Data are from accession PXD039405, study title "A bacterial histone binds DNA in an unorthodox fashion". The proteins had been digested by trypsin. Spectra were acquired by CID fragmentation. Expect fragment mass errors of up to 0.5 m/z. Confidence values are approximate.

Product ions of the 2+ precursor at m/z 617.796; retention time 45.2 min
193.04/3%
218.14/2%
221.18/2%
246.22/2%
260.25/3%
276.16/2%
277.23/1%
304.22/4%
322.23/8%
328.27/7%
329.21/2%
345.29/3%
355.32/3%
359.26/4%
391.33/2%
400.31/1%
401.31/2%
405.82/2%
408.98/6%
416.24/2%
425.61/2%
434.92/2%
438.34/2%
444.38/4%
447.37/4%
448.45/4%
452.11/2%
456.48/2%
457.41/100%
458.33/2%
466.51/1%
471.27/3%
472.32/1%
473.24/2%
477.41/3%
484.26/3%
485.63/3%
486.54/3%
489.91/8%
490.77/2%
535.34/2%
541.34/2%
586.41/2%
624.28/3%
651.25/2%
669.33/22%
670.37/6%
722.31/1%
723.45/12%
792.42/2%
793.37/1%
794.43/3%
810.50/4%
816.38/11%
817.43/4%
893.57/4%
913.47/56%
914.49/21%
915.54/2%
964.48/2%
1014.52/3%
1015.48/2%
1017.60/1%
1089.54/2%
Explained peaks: y2 +AK at 218.14; y3 +H at 355.32; y4 +E at 484.26; y6 +GQ at 669.33; y7 +F at 816.38; y8 +P at 913.47; y8++ at 457.41; y9 +T at 1014.52; b2 +GY at 221.18; b3 +T at 322.23; y6-H2O at 651.25; b3-H2O at 304.22; b4-H2O at 401.31; a2 at 193.04; a7 at 723.45; y6 13C at 670.37; y7 13C at 817.43; y8 13C at 914.49; y9 13C at 1015.48
Match: GYTPFGQEHAK [almost certain, 99%]
Modified residues: none
Chemical formula: C56H79N15O17
Calculated monoisotopic mass: 1233.5778 Da
Explained intensity: 70%
Cleavages seen: 7 of 10
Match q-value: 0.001
Neutral mass: 1233.577 Da
Residues whose order the peaks leave open: G1-Y2, G6-Q7, A10-K11